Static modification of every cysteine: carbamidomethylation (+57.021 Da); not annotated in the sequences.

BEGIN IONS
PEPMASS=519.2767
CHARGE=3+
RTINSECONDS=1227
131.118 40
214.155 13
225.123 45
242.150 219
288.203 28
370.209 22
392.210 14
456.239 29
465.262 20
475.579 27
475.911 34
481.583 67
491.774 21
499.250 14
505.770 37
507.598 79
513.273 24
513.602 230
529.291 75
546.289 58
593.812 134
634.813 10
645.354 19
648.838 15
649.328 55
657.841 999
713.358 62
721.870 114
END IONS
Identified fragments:
214.155 → a2
225.123 → b2-NH3
242.150 → b2
288.203 → y2
370.209 → b3
392.210 → b6²⁺
456.239 → b7²⁺
465.262 → y7²⁺
481.583 → y11³⁺
499.250 → b4
505.770 → b8²⁺
513.273 → precursor-H2O³⁺
513.602 → precursor-NH3³⁺
529.291 → y8²⁺
546.289 → y4
593.812 → y9²⁺
634.813 → b10²⁺
645.354 → y5
648.838 → y10-H2O²⁺
649.328 → y10-NH3²⁺
657.841 → y10²⁺
713.358 → y11-NH3²⁺
721.870 → y11²⁺
Best candidate: LQQEQRQVEELR (near certain)
Chemical formula: C64H110N22O23 | Calculated monoisotopic mass: 1554.8114 Da | Neutral mass: 1554.808 Da

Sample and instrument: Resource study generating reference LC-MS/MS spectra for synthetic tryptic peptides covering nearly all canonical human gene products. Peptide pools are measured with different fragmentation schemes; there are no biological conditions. Recorded for this sample: run type: standard. Fragmentation | HCD. No biological sample was used; the peptides were synthesised.